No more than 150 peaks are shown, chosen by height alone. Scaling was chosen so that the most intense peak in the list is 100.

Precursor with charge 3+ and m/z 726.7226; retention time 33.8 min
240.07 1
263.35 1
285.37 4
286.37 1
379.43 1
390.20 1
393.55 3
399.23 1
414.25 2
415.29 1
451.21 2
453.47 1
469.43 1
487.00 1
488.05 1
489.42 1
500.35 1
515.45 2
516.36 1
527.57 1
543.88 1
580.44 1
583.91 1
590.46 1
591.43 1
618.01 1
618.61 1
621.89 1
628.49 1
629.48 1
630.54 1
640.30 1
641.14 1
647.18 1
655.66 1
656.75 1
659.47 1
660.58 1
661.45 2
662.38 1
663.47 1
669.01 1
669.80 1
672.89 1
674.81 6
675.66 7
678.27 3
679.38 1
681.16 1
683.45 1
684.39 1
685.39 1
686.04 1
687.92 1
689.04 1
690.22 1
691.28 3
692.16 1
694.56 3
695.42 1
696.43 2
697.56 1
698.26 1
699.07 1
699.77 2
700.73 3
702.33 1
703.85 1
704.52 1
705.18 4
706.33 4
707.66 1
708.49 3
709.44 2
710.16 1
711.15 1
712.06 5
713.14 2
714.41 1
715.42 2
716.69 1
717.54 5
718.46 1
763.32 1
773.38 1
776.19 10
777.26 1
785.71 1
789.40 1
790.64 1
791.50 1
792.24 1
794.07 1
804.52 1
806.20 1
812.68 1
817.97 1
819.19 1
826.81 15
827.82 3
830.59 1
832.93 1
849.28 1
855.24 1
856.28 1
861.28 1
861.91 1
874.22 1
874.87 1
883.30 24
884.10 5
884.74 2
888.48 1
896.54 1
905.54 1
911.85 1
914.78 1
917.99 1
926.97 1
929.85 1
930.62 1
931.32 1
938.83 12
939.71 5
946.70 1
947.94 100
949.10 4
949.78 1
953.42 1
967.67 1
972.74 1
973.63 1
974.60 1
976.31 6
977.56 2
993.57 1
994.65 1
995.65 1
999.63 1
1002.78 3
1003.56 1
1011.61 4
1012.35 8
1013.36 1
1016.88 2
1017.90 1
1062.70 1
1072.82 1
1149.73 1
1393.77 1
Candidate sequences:
#1 [Carbamidomethyl]-ELEDIEPDRNLPVGLRQK - very low
#2 E[Carbamidomethyl]LEDIEPDRNLPVGLRQK - very low
Observed mass: 2177.146 Da
Annotation (best match): 883.30 [b7], 884.10 [b7 isotope], 691.28 [b11²⁺], 678.27 [b17³⁺], 1016.88 [b17²⁺]

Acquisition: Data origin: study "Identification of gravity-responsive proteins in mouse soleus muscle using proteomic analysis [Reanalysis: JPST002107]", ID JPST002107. Sample species: Mus musculus. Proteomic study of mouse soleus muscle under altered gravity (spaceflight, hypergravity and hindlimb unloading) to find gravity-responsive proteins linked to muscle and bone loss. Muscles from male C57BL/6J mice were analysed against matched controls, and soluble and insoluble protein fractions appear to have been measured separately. Sample conditions: strain: C57BL/6J; material: soleus muscle; treatment: hindlimb unloading. Digestion: trypsin. The data come from LTQ Orbitrap Elite. Expect fragment mass errors of up to 0.5 m/z.